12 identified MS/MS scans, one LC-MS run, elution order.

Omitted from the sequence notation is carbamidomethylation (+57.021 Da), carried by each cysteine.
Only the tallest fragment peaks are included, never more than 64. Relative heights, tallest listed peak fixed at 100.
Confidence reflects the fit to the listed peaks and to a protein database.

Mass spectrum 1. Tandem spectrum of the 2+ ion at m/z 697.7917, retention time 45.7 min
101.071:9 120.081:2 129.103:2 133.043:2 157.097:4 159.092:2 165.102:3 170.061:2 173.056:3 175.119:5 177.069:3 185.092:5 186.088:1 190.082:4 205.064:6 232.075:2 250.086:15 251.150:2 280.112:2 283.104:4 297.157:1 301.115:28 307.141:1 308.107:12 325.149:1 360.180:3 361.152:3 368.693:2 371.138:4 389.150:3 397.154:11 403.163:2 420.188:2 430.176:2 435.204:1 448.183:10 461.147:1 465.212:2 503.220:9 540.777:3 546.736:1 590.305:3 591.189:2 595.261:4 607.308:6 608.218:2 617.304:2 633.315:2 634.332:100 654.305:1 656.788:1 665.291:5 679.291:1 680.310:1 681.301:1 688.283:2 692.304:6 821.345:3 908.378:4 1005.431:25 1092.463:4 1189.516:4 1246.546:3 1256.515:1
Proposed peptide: M[+15.9949]GPSPSEGAEMER via the M+1 peak
Posterior probability: 0.99
Mods: oxidation on M1
Chemical formula: C54H88N16O23S2
Theoretical neutral mass: 1392.5650 Da
Source protein: LIM and SH3 domain protein 1 (LASP1, A0A8V1A7V7)
Species: Gallus gallus
Neutral mass: 1393.569 Da (M+1 peak)
Matched peaks: 175.119 = y1, 435.204 = y3, 692.304 = y6, 821.345 = y7, 908.378 = y8, 1005.431 = y9, 503.220 = y9 2+, 1092.463 = y10, 546.736 = y10 2+, 1189.516 = y11, 595.261 = y11 2+, 1246.546 = y12, 205.064 = b2, 389.150 = b4, 325.149 = b4-CH4SO, 371.138 = b4-H2O, 177.069 = a2, 361.152 = a4, 665.291 = parent-CH4SO 2+, 688.283 = parent-H2O 2+

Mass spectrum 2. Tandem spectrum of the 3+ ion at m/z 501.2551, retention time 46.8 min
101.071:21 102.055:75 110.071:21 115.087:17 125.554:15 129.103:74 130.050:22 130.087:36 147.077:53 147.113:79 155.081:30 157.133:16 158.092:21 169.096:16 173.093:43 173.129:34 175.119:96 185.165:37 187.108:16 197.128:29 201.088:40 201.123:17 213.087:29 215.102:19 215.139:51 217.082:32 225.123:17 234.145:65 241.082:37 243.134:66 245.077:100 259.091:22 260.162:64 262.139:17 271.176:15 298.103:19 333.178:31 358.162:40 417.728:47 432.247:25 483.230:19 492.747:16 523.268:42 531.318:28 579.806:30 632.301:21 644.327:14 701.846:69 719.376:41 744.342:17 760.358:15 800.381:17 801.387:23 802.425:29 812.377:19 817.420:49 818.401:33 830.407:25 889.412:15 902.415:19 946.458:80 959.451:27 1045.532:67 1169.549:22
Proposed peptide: VN[+0.9840]EIVETNRPDSK
Posterior probability: 0.99
Mods: deamidation on N2
Chemical formula: C62H104N18O25
Theoretical neutral mass: 1500.7420 Da
Error: +1.0 ppm
Neutral mass: 1500.743 Da
Matched peaks: 147.113 = y1, 234.145 = y2, 817.420 = y7, 946.458 = y8, 1045.532 = y9, 523.268 = y9 2+, 579.806 = y10 2+, 644.327 = y11 2+, 701.846 = y12 2+, 215.102 = b2, 129.103 = y1-H2O, 130.087 = y1-NH3, 800.381 = y7-NH3, 187.108 = a2, 358.162 = internal-N[+0.9840]EI, 483.230 = internal-NRPD, 102.055 = E immonium

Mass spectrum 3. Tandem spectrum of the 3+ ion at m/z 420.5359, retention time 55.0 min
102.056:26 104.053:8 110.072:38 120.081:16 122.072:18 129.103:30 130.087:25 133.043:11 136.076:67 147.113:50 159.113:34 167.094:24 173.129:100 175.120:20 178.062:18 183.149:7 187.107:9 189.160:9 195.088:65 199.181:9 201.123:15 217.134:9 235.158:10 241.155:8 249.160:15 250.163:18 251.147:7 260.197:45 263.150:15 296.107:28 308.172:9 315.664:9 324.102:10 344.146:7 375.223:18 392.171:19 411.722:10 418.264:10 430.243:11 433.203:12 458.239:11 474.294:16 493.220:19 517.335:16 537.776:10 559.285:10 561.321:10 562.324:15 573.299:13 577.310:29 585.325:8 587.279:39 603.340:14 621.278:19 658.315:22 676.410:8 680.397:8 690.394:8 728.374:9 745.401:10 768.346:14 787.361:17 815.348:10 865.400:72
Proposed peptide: SLGHPFGATGCR
Posterior probability: 0.99
Mods: only the fixed ones
Chemical formula: C53H82N18O16S
Theoretical neutral mass: 1258.5877 Da
Error: -1.4 ppm
Neutral mass: 1258.586 Da
Specificity: one end was not made by the enzyme
Matched peaks: 175.120 = y1, 392.171 = y3, 493.220 = y4, 621.278 = y6, 768.346 = y7, 865.400 = y8, 433.203 = y8 2+, 201.123 = b2, 173.129 = a2, 308.172 = internal-LGH, 110.072 = H immonium, 120.081 = F immonium, 133.043 = C(cam) immonium

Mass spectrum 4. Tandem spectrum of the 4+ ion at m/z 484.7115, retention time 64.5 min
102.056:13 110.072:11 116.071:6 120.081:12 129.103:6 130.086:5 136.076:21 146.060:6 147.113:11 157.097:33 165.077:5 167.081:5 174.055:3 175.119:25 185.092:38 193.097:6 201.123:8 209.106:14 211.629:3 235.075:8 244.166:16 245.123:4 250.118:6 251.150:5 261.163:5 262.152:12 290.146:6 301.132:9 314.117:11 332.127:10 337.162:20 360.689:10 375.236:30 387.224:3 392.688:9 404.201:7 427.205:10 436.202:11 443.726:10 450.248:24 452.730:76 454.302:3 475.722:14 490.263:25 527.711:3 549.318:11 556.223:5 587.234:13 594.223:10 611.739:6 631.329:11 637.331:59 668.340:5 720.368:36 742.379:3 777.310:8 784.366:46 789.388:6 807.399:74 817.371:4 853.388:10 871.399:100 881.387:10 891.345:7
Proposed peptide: AHQLVM[+15.9949]EGYNW[+3.9949]CHDR
Posterior probability: 0.90
Mods: oxidation on M6 and oxidation to kynurenine on W11
Chemical formula: C81H118N26O26S2
Theoretical neutral mass: 1934.8152 Da
Error: +0.9 ppm
Neutral mass: 1934.817 Da
Matched peaks: 175.119 = y1, 290.146 = y2, 427.205 = y3, 587.234 = y4, 777.310 = y5, 891.345 = y6, 527.711 = y7 2+, 556.223 = y8 2+, 209.106 = b2, 337.162 = b3, 450.248 = b4, 549.318 = b5, 611.739 = y9-H2O 2+, 102.056 = E immonium, 110.072 = H immonium, 136.076 = Y immonium

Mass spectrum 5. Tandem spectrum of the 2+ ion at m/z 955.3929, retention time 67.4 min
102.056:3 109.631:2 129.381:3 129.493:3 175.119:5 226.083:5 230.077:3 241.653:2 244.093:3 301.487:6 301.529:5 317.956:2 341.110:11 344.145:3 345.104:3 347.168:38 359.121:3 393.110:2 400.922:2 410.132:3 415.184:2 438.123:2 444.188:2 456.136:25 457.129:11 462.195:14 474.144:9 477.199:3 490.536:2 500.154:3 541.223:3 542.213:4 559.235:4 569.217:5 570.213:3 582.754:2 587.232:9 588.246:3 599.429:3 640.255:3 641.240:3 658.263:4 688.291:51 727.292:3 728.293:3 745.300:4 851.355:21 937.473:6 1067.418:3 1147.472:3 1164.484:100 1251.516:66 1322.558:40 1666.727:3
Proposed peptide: ENDDLASPSEYPEN[+0.9840]GDR via the M+1 peak
Posterior probability: 0.90
Mods: deamidation on N14
Chemical formula: C77H113N21O36
Theoretical neutral mass: 1907.7657 Da
Source protein: Nuclear pore complex protein Nup98-Nup96 (NUP98, A0A8V0XI70)
Species: Gallus gallus
Neutral mass: 1908.771 Da (M+1 peak)
Matched peaks: 175.119 = y1, 347.168 = y3, 462.195 = y4, 688.291 = y6, 851.355 = y7, 1164.484 = y10, 1251.516 = y11, 1322.558 = y12, 244.093 = b2, 359.121 = b3, 474.144 = b4, 587.232 = b5, 658.263 = b6, 745.300 = b7, 444.188 = y4-H2O, 226.083 = b2-H2O, 341.110 = b3-H2O, 456.136 = b4-H2O, 569.217 = b5-H2O, 640.255 = b6-H2O, 641.240 = b6-NH3, 727.292 = b7-H2O, 102.056 = a1, 559.235 = a5, 230.077 = internal-ND, 344.145 = internal-DDL, 345.104 = internal-NDD, 415.184 = internal-DDLA, 477.199 = internal-PSEY, 728.293 = b7-H2O 13C

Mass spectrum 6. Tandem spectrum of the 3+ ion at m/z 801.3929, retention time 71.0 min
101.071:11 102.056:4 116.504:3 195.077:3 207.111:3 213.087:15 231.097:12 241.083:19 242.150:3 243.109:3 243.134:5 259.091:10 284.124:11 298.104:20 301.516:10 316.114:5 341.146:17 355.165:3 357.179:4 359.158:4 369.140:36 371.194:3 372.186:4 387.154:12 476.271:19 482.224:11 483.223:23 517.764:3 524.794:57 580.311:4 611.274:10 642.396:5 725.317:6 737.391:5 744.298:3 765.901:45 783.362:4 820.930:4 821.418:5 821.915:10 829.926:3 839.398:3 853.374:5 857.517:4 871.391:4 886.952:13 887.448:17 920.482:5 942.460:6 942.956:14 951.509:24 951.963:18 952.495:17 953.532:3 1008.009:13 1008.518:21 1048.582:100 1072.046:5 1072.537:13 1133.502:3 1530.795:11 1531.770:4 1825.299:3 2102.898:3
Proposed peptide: EEGALENQPDAAQPPPDRPIEK via the M+1 peak
Posterior probability: 0.90
Mods: none
Chemical formula: C102H161N29O38
Theoretical neutral mass: 2400.1557 Da
Source protein: Protein CASC3 (CASC3, A0A8V0ZST0)
Species: Gallus gallus
Neutral mass: 2401.157 Da (M+1 peak)
Matched peaks: 642.396 = y5, 476.271 = y8 2+, 1048.582 = y9, 524.794 = y9 2+, 1530.795 = y14, 765.901 = y14 2+, 829.926 = y15 2+, 886.952 = y16 2+, 1008.009 = y18 2+, 1072.046 = y20 2+, 259.091 = b2, 316.114 = b3, 387.154 = b4, 871.391 = b8, 580.311 = y10-NH3 2+, 820.930 = y15-H2O 2+, 821.418 = y15-NH3 2+, 942.460 = y17-H2O 2+, 942.956 = y17-NH3 2+, 241.083 = b2-H2O, 298.104 = b3-H2O, 369.140 = b4-H2O, 482.224 = b5-H2O, 611.274 = b6-H2O, 725.317 = b7-H2O, 853.374 = b8-H2O, 102.056 = a1, 231.097 = a2, 359.158 = a4, 213.087 = internal-PD, 242.150 = internal-GAL, 243.109 = internal-NQ, 243.134 = internal-LE, 284.124 = internal-PDA, 341.146 = internal-QPD, 355.165 = internal-PDAA, 357.179 = internal-LEN, 371.194 = internal-EGAL, 483.223 = internal-PDAAQ, 101.071 = Q immonium, 821.915 = y15-NH3 2+ 13C, 887.448 = y16 2+ 13C, 1008.518 = y18 2+ 13C

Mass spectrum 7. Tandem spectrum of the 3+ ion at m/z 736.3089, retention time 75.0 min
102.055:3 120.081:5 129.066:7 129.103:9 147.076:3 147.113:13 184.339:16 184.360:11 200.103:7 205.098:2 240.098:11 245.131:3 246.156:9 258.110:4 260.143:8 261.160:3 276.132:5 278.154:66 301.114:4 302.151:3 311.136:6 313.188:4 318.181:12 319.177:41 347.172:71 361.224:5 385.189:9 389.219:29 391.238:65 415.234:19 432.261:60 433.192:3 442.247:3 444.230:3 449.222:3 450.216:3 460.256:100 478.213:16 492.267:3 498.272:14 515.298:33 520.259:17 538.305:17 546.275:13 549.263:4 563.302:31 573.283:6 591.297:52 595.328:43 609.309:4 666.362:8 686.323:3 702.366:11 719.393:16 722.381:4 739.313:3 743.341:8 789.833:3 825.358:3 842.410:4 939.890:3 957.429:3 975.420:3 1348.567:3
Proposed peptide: EQAGGDATEN[+0.9840]FEDVGHSTDAR
Posterior probability: 0.85
Mods: deamidation on N10
Chemical formula: C88H131N27O40
Theoretical neutral mass: 2205.9047 Da
Error: +0.1 ppm
Neutral mass: 2205.905 Da
Matched peaks: 246.156 = y2, 549.263 = y5, 686.323 = y6, 743.341 = y7, 842.410 = y8, 957.429 = y9, 1348.567 = y12, 739.313 = y13 2+, 789.833 = y14 2+, 825.358 = y15 2+, 939.890 = y18 2+, 975.420 = y19 2+, 258.110 = b2, 240.098 = b2-H2O, 311.136 = b3-H2O, 102.055 = a1, 120.081 = F immonium

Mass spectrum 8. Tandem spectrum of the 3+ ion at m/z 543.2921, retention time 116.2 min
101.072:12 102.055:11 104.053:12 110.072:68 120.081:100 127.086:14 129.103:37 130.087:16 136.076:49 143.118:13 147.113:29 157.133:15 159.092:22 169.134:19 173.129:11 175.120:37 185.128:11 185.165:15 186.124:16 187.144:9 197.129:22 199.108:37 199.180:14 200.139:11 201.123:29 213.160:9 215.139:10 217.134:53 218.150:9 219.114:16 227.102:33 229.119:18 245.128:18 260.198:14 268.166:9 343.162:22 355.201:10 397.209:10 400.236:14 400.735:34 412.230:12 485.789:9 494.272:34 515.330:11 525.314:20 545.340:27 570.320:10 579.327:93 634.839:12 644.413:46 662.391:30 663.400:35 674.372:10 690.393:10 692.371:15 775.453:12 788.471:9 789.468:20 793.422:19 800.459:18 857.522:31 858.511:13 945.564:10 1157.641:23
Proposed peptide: FPPEPN[+0.9840]GILHIGHAK
Posterior probability: 0.95
Mods: deamidation on N6
Chemical formula: C76H114N20O20
Theoretical neutral mass: 1626.8518 Da
Error: +1.6 ppm
Neutral mass: 1626.854 Da
Matched peaks: 147.113 = y1, 218.150 = y2, 412.230 = y4, 525.314 = y5, 775.453 = y7, 945.564 = y9, 1157.641 = y11, 579.327 = y11 2+, 692.371 = y13 2+, 494.272 = y14 3+, 245.128 = b2, 129.103 = y1-H2O, 130.087 = y1-NH3, 200.139 = y2-H2O, 201.123 = y2-NH3, 634.839 = y12-H2O 2+, 217.134 = a2, 102.055 = E immonium, 110.072 = H immonium, 120.081 = F immonium

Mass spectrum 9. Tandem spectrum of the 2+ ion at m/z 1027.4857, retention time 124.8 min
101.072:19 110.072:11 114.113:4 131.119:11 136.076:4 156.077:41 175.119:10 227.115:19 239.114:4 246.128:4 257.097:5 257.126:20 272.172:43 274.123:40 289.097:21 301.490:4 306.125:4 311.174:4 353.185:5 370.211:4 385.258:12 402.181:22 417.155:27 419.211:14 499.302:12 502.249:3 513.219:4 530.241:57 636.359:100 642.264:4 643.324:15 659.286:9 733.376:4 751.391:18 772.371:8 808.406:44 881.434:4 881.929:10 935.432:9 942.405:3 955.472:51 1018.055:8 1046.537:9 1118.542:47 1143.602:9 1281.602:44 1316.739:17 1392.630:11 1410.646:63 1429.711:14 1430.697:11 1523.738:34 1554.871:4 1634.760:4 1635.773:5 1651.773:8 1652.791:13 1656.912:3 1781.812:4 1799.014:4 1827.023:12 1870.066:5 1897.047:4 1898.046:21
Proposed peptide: ICQQIEYYFGN[+0.9840]HNLPR via the M+1 peak
Posterior probability: 0.90
Mods: deamidation on N11
Chemical formula: C92H133N25O27S
Theoretical neutral mass: 2051.9523 Da
Neutral mass: 2052.957 Da (M+1 peak)
Matched peaks: 175.119 = y1, 272.172 = y2, 385.258 = y3, 499.302 = y4, 636.359 = y5, 751.391 = y6, 808.406 = y7, 955.472 = y8, 1118.542 = y9, 1281.602 = y10, 1410.646 = y11, 1523.738 = y12, 274.123 = b2, 402.181 = b3, 530.241 = b4, 643.324 = b5, 772.371 = b6, 935.432 = b7, 1781.812 = b14, 1392.630 = y11-H2O, 1634.760 = y13-NH3, 513.219 = b4-NH3, 246.128 = a2, 502.249 = a4, 257.126 = internal-QQ, 289.097 = internal-CQ, 370.211 = internal-QQI, 417.155 = internal-CQQ, 101.072 = Q immonium, 110.072 = H immonium, 136.076 = Y immonium, 1635.773 = y13-NH3 13C

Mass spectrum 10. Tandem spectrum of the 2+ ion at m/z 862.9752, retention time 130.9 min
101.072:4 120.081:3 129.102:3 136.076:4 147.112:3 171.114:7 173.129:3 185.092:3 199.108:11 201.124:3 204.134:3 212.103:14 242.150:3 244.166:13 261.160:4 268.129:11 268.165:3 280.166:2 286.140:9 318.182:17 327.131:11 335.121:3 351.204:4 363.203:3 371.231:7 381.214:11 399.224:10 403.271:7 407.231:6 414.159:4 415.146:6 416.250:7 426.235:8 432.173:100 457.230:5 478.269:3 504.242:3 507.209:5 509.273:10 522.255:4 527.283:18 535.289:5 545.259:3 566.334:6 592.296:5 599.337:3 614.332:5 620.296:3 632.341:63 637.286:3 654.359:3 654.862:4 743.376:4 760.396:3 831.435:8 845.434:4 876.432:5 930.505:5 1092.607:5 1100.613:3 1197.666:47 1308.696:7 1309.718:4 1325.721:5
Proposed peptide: TPSIQPGLVAQPPSFGK via the M+1 peak
Posterior probability: 0.99
Mods: none
Chemical formula: C79H126N20O23
Theoretical neutral mass: 1722.9305 Da
Source protein: Nuclear pore complex protein Nup214 (NUP214, A0A8V1AHN3)
Species: Gallus gallus
Neutral mass: 1723.936 Da (M+1 peak)
Matched peaks: 147.112 = y1, 204.134 = y2, 351.204 = y3, 535.289 = y5, 632.341 = y6, 760.396 = y7, 831.435 = y8, 930.505 = y9, 1100.613 = y11, 1197.666 = y12, 599.337 = y12 2+, 1325.721 = y13, 199.108 = b2, 286.140 = b3, 399.224 = b4, 527.283 = b5, 1092.607 = b11, 129.102 = y1-H2O, 614.332 = y6-H2O, 743.376 = y7-NH3, 1308.696 = y13-NH3, 654.359 = y13-H2O 2+, 268.129 = b3-H2O, 381.214 = b4-H2O, 509.273 = b5-H2O, 171.114 = a2, 371.231 = a4, 173.129 = internal-SI-CO, 185.092 = internal-PS, 201.124 = internal-SI, 242.150 = internal-IQ, 268.165 = internal-PGL, 426.235 = internal-PSIQ, 566.334 = internal-PGLVAQ, 101.072 = Q immonium, 120.081 = F immonium, 654.862 = y13-H2O 2+ 13C

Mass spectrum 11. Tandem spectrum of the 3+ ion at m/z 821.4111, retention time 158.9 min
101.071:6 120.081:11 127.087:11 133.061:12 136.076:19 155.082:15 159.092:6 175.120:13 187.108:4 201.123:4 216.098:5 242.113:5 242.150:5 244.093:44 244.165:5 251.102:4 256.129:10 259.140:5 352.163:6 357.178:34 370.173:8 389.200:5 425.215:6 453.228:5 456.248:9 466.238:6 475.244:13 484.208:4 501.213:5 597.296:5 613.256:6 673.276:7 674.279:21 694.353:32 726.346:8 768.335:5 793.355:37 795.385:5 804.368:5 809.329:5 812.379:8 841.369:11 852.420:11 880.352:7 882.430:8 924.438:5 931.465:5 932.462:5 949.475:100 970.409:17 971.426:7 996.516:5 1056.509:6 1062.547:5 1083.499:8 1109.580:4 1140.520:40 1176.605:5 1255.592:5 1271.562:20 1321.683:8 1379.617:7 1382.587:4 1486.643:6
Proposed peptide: DQLVTGLQWNENLPGTPSTAYR via the M+2 peak
Posterior probability: 0.90
Alternative assignments: DQLVTGLQWN[+0.9840]ENLPGTPSTAYR via the M+1 peak (0.05)
The 1 Da shift has two readings: isotope or deamidation.
Mods: none
Chemical formula: C108H166N30O36
Theoretical neutral mass: 2459.2081 Da
Source protein: Prolactin regulatory element binding (PREB, A0A8V0XWC7)
Species: Gallus gallus
Neutral mass: 2461.211 Da (M+2 peak)
Matched peaks (top candidate): 175.120 = y1, 597.296 = y5, 694.353 = y6, 852.420 = y8, 949.475 = y9, 475.244 = y9 2+, 1062.547 = y10, 1176.605 = y11, 244.093 = b2, 357.178 = b3, 456.248 = b4, 389.200 = y7-H2O 2+, 931.465 = y9-H2O, 932.462 = y9-NH3, 466.238 = y9-H2O 2+, 216.098 = a2, 127.087 = internal-PG-CO, 155.082 = internal-PG, 201.123 = internal-VT, 242.150 = internal-QL, 256.129 = internal-PGT, 101.071 = Q immonium, 136.076 = Y immonium, 159.092 = W immonium

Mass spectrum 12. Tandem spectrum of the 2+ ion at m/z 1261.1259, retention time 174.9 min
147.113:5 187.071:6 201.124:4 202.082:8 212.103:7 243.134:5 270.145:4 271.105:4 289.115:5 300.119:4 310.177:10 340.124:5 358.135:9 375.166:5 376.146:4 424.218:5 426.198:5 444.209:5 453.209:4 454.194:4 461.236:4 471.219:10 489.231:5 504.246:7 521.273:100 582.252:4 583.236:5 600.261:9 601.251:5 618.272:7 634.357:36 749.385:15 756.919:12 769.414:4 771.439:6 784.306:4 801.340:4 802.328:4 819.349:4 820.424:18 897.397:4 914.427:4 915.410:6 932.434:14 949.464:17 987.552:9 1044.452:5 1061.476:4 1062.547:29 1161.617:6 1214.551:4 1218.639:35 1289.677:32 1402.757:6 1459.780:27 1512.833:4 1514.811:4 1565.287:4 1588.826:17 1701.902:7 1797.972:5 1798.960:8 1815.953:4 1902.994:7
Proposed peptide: SNSSLESNLEGLAGVLEADLPNYK via the M+1 peak
Posterior probability: 0.99
Mods: none
Chemical formula: C108H174N28O41
Theoretical neutral mass: 2519.2391 Da
Source protein: Nuclear cap-binding protein subunit 1 (NCBP1, Q5ZJZ6)
Species: Gallus gallus
Neutral mass: 2520.237 Da (M+1 peak)
Matched peaks: 147.113 = y1, 310.177 = y2, 424.218 = y3, 521.273 = y4, 634.357 = y5, 749.385 = y6, 820.424 = y7, 949.464 = y8, 1062.547 = y9, 1161.617 = y10, 1218.639 = y11, 1289.677 = y12, 1402.757 = y13, 1459.780 = y14, 1588.826 = y15, 1701.902 = y16, 1815.953 = y17, 1902.994 = y18, 202.082 = b2, 289.115 = b3, 376.146 = b4, 489.231 = b5, 618.272 = b6, 819.349 = b8, 932.434 = b9, 1061.476 = b10, 504.246 = y4-NH3, 271.105 = b3-H2O, 358.135 = b4-H2O, 471.219 = b5-H2O, 600.261 = b6-H2O, 601.251 = b6-NH3, 801.340 = b8-H2O, 802.328 = b8-NH3, 914.427 = b9-H2O, 915.410 = b9-NH3, 1044.452 = b10-NH3, 1214.551 = b12-NH3, 461.236 = a5, 187.071 = internal-EG, 201.124 = internal-SL, 212.103 = internal-PN, 243.134 = internal-LE, 375.166 = internal-PNY, 444.209 = internal-LESN

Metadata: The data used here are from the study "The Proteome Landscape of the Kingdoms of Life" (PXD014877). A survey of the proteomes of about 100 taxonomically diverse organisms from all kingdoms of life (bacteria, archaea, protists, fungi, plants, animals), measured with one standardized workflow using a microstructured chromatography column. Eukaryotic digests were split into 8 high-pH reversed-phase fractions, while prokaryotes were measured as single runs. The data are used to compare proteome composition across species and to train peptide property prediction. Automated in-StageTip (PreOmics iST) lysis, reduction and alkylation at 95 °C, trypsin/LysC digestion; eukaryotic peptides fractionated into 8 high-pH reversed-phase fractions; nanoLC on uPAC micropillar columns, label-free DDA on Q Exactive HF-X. Conditions of this sample: organism: Gallus gallus; fraction: high-pH fraction 7. The digestion used trypsin. Precursors were fragmented using HCD.